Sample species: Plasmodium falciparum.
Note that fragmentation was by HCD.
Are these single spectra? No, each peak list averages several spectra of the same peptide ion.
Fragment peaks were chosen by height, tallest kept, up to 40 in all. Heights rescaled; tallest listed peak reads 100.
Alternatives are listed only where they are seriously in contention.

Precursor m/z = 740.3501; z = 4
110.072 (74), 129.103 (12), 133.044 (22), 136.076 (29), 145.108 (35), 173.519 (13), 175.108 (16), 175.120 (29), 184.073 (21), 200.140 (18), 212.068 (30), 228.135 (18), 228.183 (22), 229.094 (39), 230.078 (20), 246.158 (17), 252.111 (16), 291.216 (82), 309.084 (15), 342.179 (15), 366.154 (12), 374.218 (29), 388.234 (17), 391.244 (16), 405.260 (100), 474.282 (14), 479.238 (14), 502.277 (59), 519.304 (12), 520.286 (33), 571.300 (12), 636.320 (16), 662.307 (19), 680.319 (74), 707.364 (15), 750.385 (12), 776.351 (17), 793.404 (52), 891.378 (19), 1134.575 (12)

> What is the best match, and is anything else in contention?
#1 [iTRAQ4plex]-TQQC[Carbamidomethyl]NDNNNNINIHNNILC[Carbamidomethyl]DNK[iTRAQ4plex] (0.99)

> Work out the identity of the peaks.
110.072 imm(H); 133.044 imm(C(cam)); 145.108 tag ion; 200.140 internal NI-CO; 228.135 internal NI; 229.094 internal NN; 230.078 internal ND; 246.158 b1; 252.111 internal HN; 291.216 y1; 342.179 internal NNI; 366.154 internal HNN; 374.218 b2; 388.234 y2-NH3; 405.260 y2; 474.282 a3; 479.238 internal NIHN; 502.277 b3; 520.286 y3; 636.320 y9++; 662.307 b4; 680.319 y4; 776.351 b5; 793.404 y5; 891.378 b6; 1134.575 y8

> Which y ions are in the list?
y1, y2, y3, y4, y5, y8 and y9.

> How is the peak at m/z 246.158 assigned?
The signal at m/z 246.158 corresponds to b1, namely the first residue (T), charge 1+.

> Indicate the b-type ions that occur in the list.
b1, b2, b3, b4, b5 and b6.